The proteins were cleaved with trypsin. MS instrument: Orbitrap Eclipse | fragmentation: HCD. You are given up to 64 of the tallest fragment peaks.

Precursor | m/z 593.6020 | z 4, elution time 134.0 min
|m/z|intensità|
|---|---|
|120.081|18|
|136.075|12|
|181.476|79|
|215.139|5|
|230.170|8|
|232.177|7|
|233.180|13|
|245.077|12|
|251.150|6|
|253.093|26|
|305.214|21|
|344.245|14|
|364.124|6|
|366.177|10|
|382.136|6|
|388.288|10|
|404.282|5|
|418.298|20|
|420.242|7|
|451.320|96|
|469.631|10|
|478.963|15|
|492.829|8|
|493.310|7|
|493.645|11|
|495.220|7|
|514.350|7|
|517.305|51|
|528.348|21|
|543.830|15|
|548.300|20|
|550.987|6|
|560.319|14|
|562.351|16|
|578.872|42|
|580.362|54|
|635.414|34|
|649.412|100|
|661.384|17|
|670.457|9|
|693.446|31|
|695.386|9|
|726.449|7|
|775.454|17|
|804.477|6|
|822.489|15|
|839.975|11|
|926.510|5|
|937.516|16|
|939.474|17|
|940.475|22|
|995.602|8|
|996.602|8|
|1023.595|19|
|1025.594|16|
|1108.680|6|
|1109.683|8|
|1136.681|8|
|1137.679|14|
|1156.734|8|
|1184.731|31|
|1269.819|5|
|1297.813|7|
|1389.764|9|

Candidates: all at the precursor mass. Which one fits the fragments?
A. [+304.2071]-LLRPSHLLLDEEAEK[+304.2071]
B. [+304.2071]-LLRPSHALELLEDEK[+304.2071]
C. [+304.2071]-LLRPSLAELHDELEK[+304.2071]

Candidate C: [+304.2071]-LLRPSLAELHDELEK[+304.2071].

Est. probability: 99%
Ion assignments: 245.077 is int DE, 251.150 is int LH, 253.093 is int HD, 305.214 is tag ion, 344.245 is b(3)++, 364.124 is int HDE-H2O, 366.177 is int LHD, 382.136 is int HDE, 418.298 is b(1), 451.320 is y(1), 478.963 is b(10)+++, 492.829 is b(6)++, 495.220 is int ELHD, 517.305 is b(11)+++, 528.348 is b(7)++, 560.319 is b(12)+++, 562.351 is y(2)-H2O, 580.362 is y(2), 649.412 is b(9)++, 670.457 is b(3)-NH3, 693.446 is y(3), 775.454 is b(11)++, 804.477 is y(4)-H2O, 822.489 is y(4), 839.975 is b(12)++, 937.516 is y(5), 1156.734 is a(8), 1184.731 is b(8), 1269.819 is a(9), 1297.813 is b(9)